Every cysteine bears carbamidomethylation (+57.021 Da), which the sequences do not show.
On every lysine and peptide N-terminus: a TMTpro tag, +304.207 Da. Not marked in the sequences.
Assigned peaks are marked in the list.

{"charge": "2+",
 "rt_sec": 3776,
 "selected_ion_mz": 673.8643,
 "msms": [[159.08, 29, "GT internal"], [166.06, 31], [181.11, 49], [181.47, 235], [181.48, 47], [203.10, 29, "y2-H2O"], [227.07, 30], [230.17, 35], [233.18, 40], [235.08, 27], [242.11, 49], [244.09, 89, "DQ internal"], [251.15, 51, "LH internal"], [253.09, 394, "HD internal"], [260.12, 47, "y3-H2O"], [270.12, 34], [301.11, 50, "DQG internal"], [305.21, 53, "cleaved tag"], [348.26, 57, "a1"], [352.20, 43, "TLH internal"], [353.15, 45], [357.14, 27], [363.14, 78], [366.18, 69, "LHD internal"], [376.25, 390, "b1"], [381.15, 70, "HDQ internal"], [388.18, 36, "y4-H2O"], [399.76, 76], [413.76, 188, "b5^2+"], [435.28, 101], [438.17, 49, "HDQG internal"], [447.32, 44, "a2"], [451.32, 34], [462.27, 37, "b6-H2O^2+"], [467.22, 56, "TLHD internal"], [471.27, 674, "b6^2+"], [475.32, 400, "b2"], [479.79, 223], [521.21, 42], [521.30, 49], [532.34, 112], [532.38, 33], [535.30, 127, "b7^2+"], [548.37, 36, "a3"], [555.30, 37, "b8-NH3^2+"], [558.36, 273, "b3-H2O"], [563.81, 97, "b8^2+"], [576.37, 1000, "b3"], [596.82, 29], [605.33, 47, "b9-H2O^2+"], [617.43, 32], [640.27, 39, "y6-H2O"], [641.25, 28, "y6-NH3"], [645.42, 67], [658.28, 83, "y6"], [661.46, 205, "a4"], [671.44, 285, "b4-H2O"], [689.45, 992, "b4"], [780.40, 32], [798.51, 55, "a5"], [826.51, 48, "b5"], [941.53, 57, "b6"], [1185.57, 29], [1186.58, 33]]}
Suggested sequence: AVTLHDQGTT
How sure: secure, 99%
Could also be: none close
Molecular formula: C51[13C]7H96N14[15N]2O20; Calculated mass: 1345.7162 Da; Error: -1.6 ppm; Explained intensity: 79%; Backbone bonds with an ion: 8 of 9; Protein: Ubiquitin-like modifier-activating enzyme 1 (Uba1, Q02053); Location: 98-107; Order taken from the database: none

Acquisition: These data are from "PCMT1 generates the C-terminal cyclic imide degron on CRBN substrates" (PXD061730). Organisms in this study: Homo sapiens and Mus musculus. Sample conditions: run type: fraction series; material: hippocampus; tmt channels: wild type and Crbn knockout mice (4 each); fraction: 4. The peptides result from digestion with trypsin. Tandem mass spectra were obtained on Orbitrap Eclipse by means of HCD fragmentation.